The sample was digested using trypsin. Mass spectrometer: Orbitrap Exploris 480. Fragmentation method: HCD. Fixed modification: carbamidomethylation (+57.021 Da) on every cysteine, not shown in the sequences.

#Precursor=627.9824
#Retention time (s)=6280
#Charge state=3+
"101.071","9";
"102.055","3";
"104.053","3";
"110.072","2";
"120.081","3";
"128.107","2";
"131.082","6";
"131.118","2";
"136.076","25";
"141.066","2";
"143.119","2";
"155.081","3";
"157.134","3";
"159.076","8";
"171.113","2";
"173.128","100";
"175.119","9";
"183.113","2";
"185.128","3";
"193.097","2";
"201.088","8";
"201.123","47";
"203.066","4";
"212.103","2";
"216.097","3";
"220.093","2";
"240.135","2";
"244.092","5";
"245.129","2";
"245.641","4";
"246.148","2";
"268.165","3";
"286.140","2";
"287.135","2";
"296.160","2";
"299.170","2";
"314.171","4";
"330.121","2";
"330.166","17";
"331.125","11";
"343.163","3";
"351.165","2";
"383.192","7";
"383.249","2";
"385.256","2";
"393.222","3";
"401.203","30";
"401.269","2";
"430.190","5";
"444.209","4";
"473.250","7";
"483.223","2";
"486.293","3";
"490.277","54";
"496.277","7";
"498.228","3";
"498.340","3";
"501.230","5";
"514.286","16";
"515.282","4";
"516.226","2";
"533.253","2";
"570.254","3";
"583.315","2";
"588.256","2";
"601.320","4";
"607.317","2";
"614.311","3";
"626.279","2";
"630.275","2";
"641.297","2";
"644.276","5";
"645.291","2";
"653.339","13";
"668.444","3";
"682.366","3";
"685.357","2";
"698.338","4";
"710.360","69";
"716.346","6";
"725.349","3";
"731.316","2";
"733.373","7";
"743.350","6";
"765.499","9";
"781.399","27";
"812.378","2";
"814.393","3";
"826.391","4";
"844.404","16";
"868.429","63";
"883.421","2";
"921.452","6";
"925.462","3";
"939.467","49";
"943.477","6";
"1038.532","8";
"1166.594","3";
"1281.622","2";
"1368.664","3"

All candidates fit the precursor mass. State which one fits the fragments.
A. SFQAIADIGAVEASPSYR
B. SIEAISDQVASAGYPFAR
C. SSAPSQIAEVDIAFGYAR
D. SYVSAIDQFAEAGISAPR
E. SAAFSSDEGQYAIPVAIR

B, sequence SIEAISDQVASAGYPFAR.

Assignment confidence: firm, 99%
Fragment assignments:
| m/z | ion |
|---|---|
| 175.12 | y1 |
| 393.22 | y3 |
| 490.28 | y4 |
| 245.64 | y4 2+ |
| 653.34 | y5 |
| 710.36 | y6 |
| 781.40 | y7 |
| 868.43 | y8 |
| 939.47 | y9 |
| 1038.53 | y10 |
| 1166.59 | y11 |
| 1281.62 | y12 |
| 1368.66 | y13 |
| 201.12 | b2 |
| 330.17 | b3 |
| 401.20 | b4 |
| 514.29 | b5 |
| 601.32 | b6 |
| 716.35 | b7 |
| 844.40 | b8 |
| 943.48 | b9 |
| 473.25 | y4-NH3 |
| 921.45 | y9-H2O |
| 183.11 | b2-H2O |
| 383.19 | b4-H2O |
| 496.28 | b5-H2O |
| 698.34 | b7-H2O |
| 826.39 | b8-H2O |
| 925.46 | b9-H2O |
| 173.13 | a2 |
| 486.29 | a5 |
| 131.08 | int(AS-CO) |
| 141.07 | int(AS-H2O) |
| 143.12 | int(VA-CO) |
| 157.13 | int(AI-CO) |
| 159.08 | int(AS) |
| 171.11 | int(VA) |
| 185.13 | int(AI) |
| 201.09 | int(EA) |
| 203.07 | int(SD) |
| 216.10 | int(SAG) |
| 244.09 | int(DQ) |
| 245.13 | int(PF) |
| 287.14 | int(ASAG) |
| 296.16 | int(IEA-H2O) |
| 299.17 | int(QVA) |
| 314.17 | int(IEA) |
| 331.13 | int(SDQ) |
| 343.16 | int(DQV) |
| 430.19 | int(SDQV) |
| 444.21 | int(ISDQ) |
| 101.07 | Imm-Q |
| 102.06 | Imm-E |
| 120.08 | Imm-F |
| 136.08 | Imm-Y |
Likely also present: ADVDAPSGSEGMPGIIIPR (3+), giving b3 286.14, y3 385.26, y4 498.34, y6 668.44, y7 765.50